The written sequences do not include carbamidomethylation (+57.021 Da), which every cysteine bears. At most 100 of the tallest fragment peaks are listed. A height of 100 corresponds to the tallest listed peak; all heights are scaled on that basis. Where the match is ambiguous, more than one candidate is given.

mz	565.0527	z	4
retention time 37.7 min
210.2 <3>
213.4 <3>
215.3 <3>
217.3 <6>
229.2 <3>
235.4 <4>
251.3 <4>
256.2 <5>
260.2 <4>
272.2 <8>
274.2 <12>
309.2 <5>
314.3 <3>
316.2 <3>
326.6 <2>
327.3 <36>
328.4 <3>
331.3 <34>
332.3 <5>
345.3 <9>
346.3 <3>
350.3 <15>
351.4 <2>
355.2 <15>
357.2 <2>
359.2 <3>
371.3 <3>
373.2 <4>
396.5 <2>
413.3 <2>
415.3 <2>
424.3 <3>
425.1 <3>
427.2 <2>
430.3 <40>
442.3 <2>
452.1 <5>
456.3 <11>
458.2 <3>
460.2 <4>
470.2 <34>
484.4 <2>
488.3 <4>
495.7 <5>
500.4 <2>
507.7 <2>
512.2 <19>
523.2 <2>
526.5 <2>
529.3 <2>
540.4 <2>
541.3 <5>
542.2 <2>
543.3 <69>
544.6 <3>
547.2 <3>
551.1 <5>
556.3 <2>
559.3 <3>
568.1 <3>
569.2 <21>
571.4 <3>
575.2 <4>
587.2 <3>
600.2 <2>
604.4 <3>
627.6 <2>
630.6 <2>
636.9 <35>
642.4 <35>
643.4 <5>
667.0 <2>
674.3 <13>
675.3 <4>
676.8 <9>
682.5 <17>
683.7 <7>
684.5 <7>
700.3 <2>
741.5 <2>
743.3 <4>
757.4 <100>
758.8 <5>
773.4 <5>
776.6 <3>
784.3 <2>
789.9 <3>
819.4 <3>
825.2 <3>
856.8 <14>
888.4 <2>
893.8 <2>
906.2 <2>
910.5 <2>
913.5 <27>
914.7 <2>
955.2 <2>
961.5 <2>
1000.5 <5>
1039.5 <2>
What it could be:
1. VLHPVCGKPMVEHVVDEALK - firm, 99%
Mods: only the fixed ones
Chemical formula: C100H165N27O28S2
Theoretical neutral mass: 2256.1759 Da
Matched intensity: 21%
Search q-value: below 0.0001
From protein: Bifunctional protein GlmU (glmU, P14192)
Protein's organism: Bacillus subtilis
Measured neutral mass: 2256.182 Da
Peak assignments: 260.2: y2 | 331.3: y3 | 350.3: b3 | 351.4: b3 isotope | 460.2: y4 | 512.2: y14-H2O+++ | 636.9: y17+++ | 674.3: y6 | 675.3: y6 isotope | 676.8: y18-H2O+++ or y18-NH3+++ | 682.5: y18+++ | 856.8: y15++ | 910.5: y8

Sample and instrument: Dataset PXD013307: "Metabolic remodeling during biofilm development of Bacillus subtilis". The material is from Bacillus subtilis subsp. subtilis NCIB 3610 = ATCC 6051 = DSM 10. Sample conditions: strain: NCIB 3610; material: pellicle biofilm cells; time: 32 h. Peptides were generated by digestion with trypsin. Precursor fragmentation: HCD. The fragment scans are low resolution (about ±0.5 m/z).